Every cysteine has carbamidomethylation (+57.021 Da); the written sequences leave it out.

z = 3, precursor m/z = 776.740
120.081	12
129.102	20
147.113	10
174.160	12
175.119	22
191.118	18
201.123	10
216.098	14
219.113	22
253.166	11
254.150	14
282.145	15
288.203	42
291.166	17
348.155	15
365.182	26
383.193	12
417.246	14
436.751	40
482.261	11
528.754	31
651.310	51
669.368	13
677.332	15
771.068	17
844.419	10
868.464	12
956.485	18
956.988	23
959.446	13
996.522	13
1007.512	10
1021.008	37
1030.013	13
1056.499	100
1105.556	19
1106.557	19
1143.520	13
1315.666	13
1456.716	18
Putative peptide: LRAQAEAQQPTFDALRDELR (high, 90%)
PTMs: none
Formula: C99H162N32O33
Monoisotopic mass: 2327.1982 Da
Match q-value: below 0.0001
Protein match: Plectin (PLEC, Q15149)
Species: Homo sapiens
Order not fixed by the main ion series: L1-R2, A3-E6, A7-Q8, P10-D13, A14-D17
Peak labels:
- 120.081: Imm-F
- 175.119: y1
- 253.166: b2-NH3
- 288.203: y2
- 417.246: y3
- 436.751: y7 2+
- 669.368: b6
- 771.068: prec-NH3 3+
- 868.464: b8
- 956.485: b17 2+
- 956.988: b17 2+ isotope
- 996.522: b9
- 1021.008: b18 2+
- 1030.013: y18 2+
- 1315.666: y11-NH3
- 1456.716: b13

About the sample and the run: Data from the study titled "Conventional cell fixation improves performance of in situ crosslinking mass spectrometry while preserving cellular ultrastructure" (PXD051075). The study covers Escherichia coli and Homo sapiens. Experimental condition: strain: A549; material: cells; treatment: no fixation; dose: 1 mM labeling reagent; time: 30 min labeling; medium: Ham's F-12K with 10% FBS. Proteins were digested with trypsin. Recorded with HCD fragmentation (instrument: Orbitrap Eclipse).